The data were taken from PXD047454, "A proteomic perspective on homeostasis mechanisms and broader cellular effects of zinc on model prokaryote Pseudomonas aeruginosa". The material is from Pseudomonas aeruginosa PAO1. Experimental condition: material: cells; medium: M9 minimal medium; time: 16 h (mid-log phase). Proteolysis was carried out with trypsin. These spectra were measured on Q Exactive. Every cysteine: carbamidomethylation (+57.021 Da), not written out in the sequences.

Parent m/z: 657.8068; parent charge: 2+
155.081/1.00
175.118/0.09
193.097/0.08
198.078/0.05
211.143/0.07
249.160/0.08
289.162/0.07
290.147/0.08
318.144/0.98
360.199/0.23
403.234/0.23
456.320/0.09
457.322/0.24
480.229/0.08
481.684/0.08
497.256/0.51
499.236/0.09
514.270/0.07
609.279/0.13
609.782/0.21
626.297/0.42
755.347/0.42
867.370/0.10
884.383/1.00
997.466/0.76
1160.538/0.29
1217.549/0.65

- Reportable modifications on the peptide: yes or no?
  No, nothing to report.

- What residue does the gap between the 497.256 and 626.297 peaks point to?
  gap=129.041; residue=glutamate (E); residue mass=129.043

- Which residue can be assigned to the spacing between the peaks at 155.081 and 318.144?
  The match is tyrosine (Y): gap 163.063, residue mass 163.063.

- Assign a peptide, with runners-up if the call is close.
  PGYLEEEHANR (99%)

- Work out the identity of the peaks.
  b2 (155.081) | y1 (175.118) | y2 (289.162) | a3 (290.147) | b3 (318.144) | y3 (360.199) | y4-NH3 (480.229) | y4 (497.256) | y8++ (499.236) | y10++ (609.279) | y5 (626.297) | y6 (755.347) | y7 (884.383) | y8 (997.466) | y9 (1160.538) | y10 (1217.549)

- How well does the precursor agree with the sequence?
  Calc. m/z 657.8073, error -0.7 ppm.